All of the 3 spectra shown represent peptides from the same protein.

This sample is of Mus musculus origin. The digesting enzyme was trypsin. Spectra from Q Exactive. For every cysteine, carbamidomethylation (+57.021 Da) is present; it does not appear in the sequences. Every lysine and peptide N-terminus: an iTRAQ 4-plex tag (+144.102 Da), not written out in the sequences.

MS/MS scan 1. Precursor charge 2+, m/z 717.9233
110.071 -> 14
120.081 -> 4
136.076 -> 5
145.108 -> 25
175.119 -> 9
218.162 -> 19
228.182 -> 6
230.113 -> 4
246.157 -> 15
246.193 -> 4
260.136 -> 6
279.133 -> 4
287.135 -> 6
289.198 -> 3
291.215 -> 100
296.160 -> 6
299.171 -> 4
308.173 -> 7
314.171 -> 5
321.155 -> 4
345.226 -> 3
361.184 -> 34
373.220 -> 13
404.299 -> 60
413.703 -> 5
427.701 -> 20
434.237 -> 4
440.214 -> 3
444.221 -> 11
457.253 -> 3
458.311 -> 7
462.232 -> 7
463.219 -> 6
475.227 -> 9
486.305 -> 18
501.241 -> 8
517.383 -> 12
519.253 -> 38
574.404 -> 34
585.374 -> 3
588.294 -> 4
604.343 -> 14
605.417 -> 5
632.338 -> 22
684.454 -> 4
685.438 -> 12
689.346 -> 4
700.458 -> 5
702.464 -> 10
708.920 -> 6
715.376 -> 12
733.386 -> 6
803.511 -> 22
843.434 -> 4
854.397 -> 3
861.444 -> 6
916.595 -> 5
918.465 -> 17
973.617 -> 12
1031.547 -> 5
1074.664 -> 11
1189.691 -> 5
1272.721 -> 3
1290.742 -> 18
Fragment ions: 291.215 -> y1 +K | 404.299 -> y2 +L | 517.383 -> y3 +L | 574.404 -> y4 +G | 702.464 -> y5 +Q | 803.511 -> y6 +T | 916.595 -> y7 +L | 973.617 -> y8 +G | 1074.664 -> y9 +T | 1189.691 -> y10 +D | 246.157 -> b1 +T | 361.184 -> b2 +D | 462.232 -> b3 +T | 519.253 -> b4 +G | 632.338 -> b5 +L | 733.386 -> b6 +T | 861.444 -> b7 +Q | 918.465 -> b8 +G | 1031.547 -> b9 +L | 685.438 -> y5-NH3 | 444.221 -> b3-H2O | 501.241 -> b4-H2O | 715.376 -> b6-H2O | 843.434 -> b7-H2O | 218.162 -> a1 | 434.237 -> a3 | 604.343 -> a5 | 708.920 -> parent-H2O(2+) | 230.113 -> internal TQ | 287.135 -> internal TQG | 299.171 -> internal QGL | 145.108 -> whole tag
Candidate sequences:
  TDTGLTQGLLK | 0.99

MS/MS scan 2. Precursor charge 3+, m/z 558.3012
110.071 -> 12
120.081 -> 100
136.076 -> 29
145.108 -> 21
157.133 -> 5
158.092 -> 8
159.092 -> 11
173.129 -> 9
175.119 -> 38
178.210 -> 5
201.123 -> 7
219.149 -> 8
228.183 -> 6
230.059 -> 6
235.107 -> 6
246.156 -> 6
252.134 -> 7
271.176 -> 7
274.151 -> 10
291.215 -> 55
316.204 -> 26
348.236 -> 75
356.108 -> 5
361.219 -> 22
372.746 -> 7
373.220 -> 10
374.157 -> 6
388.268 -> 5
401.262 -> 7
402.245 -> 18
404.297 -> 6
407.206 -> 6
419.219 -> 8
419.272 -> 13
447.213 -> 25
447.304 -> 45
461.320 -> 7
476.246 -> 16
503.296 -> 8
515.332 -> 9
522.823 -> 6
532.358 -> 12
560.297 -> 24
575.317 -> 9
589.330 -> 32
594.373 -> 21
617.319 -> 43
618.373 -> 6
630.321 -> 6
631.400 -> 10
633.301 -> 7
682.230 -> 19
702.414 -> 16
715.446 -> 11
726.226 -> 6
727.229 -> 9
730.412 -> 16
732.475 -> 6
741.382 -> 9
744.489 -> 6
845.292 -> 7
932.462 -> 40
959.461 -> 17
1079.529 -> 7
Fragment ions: 291.215 -> y1 +K | 348.236 -> y2 +G | 447.304 -> y3 +V | 594.373 -> y4 +F | 447.213 -> b3 +NGM | 560.297 -> b4 +I | 617.319 -> b5 +G | 932.462 -> b8 +LSD | 1079.529 -> b9 +F | 419.219 -> a3 | 173.129 -> internal LS-CO | 201.123 -> internal LS | 120.081 -> immonium F | 145.108 -> whole tag
Candidate sequences:
  NGMIGLSDFFVGK | 0.99

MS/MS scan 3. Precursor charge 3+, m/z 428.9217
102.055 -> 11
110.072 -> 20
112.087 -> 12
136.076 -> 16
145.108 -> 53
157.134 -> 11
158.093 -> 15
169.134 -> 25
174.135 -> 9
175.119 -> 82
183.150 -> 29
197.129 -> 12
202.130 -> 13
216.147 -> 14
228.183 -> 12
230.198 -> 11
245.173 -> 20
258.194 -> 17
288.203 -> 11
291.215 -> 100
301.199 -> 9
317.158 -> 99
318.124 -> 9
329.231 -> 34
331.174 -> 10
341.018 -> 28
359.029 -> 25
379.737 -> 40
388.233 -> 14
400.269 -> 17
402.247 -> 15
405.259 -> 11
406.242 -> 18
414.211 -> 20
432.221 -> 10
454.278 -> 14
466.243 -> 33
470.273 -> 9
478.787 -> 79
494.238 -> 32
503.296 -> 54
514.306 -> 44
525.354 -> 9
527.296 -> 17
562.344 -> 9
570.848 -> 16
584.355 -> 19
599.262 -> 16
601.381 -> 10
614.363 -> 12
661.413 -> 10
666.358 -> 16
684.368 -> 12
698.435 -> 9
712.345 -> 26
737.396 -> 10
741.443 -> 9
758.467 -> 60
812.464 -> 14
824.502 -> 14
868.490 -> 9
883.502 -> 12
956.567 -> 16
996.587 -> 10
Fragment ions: 175.119 -> y1 +R | 562.344 -> y3 +KD | 661.413 -> y4 +V | 758.467 -> y5 +P | 379.737 -> y5(2+) | 202.130 -> b1 +G | 317.158 -> b2 +D | 414.211 -> b3 +P | 527.296 -> b4 +L | 158.093 -> y1-NH3 | 741.443 -> y5-NH3 | 174.135 -> a1 | 584.355 -> internal PVKD | 112.087 -> immonium R-NH3 | 145.108 -> whole tag
Candidate sequences:
  GDPLPVKDR | 0.99

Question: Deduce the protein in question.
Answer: Ropporin-1-like protein (Ropn1l, Q9EQ00).

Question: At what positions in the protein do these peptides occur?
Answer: GDPLPVKDR (52-60), TDTGLTQGLLK (70-80), NGMIGLSDFFVGK (203-215).

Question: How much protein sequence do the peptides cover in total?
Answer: The protein has 218 residues and they cover 33 of them (15%).